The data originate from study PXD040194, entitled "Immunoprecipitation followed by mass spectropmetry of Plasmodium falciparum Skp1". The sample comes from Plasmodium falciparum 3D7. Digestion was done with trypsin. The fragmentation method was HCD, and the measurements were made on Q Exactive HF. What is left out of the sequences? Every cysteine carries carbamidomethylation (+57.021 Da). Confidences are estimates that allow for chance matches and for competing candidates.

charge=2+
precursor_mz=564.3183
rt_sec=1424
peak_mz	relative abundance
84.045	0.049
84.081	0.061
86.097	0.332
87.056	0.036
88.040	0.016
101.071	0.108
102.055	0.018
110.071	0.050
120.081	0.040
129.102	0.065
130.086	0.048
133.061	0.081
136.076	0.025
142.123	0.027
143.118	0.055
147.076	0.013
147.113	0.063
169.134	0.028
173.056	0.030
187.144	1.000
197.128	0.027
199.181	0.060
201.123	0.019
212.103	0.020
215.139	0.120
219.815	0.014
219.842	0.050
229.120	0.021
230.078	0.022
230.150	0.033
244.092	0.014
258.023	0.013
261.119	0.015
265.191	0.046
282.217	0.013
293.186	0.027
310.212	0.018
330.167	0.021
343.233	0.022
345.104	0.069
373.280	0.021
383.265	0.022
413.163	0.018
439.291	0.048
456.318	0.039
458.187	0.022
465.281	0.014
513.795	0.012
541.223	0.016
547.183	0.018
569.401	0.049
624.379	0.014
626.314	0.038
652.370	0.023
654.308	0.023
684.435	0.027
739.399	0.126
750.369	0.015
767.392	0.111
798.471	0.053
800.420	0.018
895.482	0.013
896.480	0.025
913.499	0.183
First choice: unassigned